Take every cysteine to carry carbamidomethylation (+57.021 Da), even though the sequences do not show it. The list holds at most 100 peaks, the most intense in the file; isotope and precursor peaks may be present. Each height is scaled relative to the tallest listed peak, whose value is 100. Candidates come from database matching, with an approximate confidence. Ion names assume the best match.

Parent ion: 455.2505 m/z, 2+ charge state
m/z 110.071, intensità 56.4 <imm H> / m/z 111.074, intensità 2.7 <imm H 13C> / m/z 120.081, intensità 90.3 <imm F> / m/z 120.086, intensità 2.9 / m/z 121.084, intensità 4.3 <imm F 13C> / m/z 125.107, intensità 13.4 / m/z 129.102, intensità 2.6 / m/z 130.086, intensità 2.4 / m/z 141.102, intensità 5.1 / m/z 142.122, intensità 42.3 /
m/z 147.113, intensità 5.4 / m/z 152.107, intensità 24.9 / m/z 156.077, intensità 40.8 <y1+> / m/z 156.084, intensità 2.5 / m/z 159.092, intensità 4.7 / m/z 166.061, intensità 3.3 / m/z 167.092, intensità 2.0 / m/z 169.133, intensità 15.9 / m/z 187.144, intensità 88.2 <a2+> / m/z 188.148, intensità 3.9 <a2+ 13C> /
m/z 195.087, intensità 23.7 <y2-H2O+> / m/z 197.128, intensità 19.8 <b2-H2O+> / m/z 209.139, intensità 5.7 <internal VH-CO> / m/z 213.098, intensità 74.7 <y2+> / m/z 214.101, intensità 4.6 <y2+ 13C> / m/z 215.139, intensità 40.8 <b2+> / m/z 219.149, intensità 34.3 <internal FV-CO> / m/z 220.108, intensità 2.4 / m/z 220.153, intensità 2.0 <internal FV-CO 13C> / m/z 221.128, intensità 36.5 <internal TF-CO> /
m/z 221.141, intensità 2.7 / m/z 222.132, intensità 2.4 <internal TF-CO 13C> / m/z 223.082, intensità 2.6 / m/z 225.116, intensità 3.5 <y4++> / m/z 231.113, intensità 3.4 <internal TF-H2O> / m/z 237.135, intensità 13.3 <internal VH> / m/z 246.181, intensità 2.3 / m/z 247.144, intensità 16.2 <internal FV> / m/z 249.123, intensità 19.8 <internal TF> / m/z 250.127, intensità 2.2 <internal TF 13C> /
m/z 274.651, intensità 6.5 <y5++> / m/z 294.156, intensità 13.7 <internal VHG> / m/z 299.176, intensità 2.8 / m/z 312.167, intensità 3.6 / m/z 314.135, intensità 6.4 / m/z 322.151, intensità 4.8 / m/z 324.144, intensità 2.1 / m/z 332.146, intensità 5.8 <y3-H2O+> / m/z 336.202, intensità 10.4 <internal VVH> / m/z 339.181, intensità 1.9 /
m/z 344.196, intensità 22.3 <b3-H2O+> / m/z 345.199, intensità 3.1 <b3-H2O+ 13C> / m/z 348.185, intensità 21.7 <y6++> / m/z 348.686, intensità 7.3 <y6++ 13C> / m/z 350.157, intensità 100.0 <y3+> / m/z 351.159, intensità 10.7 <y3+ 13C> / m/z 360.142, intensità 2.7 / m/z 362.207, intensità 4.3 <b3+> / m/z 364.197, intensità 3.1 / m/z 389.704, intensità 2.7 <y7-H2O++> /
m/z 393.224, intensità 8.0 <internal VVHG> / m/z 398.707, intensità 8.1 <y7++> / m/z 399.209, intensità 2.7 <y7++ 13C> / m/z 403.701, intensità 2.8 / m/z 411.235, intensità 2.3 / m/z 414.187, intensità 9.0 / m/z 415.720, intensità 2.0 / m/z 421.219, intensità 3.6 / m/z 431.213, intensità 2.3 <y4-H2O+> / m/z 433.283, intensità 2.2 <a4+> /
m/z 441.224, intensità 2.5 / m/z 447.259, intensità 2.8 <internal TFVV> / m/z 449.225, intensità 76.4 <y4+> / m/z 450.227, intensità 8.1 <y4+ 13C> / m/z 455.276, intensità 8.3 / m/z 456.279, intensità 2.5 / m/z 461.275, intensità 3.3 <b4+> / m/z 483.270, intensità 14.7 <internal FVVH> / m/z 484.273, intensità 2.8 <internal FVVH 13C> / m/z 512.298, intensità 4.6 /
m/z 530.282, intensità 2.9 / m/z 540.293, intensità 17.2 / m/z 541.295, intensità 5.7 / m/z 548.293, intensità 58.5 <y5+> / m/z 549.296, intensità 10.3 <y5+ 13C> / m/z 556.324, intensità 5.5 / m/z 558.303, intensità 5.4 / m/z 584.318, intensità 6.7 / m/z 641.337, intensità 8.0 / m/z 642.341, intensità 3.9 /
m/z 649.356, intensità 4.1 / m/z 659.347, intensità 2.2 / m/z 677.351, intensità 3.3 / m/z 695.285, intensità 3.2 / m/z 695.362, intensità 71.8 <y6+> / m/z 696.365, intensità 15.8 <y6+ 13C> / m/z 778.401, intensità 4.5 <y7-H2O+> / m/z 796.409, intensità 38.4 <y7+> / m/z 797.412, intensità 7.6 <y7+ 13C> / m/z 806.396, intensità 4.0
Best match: LTFVVHGH (confidence 99%)
Modified residues: none
Elemental formula: C43H64N12O10
Monoisotopic mass: 908.4868 Da
Error: -0.4 ppm
Intensity explained: 81%
Backbone bonds with an ion: 7 of 7
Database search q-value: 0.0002
Observed mass: 908.486 Da
Order taken from the database: none

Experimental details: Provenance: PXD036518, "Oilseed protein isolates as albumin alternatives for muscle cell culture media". The sample: organism: Brassica napus; material: rapeseed protein isolate; extract: alkaline extraction, acid precipitation, soluble at pH 7.2, ultrafiltration 3 kDa. Digested with trypsin. Data were collected with HCD fragmentation on Orbitrap Exploris 480.